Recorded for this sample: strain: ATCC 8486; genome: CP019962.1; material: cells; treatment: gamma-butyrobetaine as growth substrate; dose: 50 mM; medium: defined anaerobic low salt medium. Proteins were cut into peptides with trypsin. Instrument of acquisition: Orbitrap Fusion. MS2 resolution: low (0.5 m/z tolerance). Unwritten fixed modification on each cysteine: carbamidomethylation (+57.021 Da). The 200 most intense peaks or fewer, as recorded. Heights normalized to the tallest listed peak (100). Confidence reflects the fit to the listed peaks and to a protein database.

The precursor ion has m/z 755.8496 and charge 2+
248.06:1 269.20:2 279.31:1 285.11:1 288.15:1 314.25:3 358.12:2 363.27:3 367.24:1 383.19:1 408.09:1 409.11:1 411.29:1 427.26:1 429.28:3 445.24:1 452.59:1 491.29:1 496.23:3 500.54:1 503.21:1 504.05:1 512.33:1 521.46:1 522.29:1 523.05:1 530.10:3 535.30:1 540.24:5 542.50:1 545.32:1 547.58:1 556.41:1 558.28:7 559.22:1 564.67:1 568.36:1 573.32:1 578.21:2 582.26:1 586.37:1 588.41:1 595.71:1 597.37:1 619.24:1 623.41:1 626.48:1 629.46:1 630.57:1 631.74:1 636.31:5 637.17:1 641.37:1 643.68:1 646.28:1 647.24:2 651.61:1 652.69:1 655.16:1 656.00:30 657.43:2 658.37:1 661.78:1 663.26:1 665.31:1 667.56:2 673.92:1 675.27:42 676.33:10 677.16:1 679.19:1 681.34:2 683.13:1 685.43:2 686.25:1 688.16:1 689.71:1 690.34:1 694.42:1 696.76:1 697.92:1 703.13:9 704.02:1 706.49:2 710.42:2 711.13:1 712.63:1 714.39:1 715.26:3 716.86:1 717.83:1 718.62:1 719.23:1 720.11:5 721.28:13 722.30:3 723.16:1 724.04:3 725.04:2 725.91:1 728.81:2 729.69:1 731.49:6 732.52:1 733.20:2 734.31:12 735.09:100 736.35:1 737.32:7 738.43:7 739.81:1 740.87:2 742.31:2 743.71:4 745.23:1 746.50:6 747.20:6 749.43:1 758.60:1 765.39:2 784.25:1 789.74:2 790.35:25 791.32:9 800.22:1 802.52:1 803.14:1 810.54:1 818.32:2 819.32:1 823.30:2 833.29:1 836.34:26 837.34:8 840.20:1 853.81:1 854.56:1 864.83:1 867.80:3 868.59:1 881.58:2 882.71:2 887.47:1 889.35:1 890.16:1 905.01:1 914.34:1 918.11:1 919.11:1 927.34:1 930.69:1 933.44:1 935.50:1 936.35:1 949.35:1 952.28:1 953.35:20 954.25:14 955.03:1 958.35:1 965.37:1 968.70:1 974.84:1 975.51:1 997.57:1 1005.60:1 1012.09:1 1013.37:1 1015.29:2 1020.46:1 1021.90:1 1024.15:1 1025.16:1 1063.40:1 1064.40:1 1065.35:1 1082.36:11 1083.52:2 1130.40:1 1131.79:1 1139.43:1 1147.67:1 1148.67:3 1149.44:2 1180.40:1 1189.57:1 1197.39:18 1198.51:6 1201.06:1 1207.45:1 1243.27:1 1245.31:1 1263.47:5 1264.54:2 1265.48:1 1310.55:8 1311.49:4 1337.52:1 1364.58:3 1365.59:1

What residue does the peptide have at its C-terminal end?
That is lysine (K).

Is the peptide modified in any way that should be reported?
No, there is none to report.

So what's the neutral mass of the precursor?
1509.685 Da, i.e. (m/z − 1.00728) × 2.

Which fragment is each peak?
363.27 = y3, 675.27 = y6, 790.35 = y7, 953.35 = y8, 1082.36 = y9, 1197.39 = y10, 1310.55 = y11, 656.00 = y11(2+), 314.25 = b3, 429.28 = b4, 558.28 = b5, 721.28 = b6, 836.34 = b7, 1263.47 = b11, 1364.58 = b12, 540.24 = b5-H2O, 703.13 = b6-H2O or y12-H2O(2+), 559.22 = b5 13C, 676.33 = y6 13C, 722.30 = b6 13C, 791.32 = y7 13C, 837.34 = b7 13C, 954.25 = y8 13C, 1083.52 = y9 13C, 1198.51 = y10 13C, 1264.54 = b11 13C, 1311.49 = y11 13C, 1365.59 = b12 13C

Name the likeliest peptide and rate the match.
SILDEYDPSQDTK, probability 99%

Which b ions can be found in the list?
b3, b4, b5, b6, b7, b11 and b12.

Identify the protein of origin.
DUF5317 family protein (PTZ04_04080, A0ABT5UKJ4), residues 277 to 289; number of other genes with the same peptide: 2.

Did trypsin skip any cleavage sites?
The peptide contains none.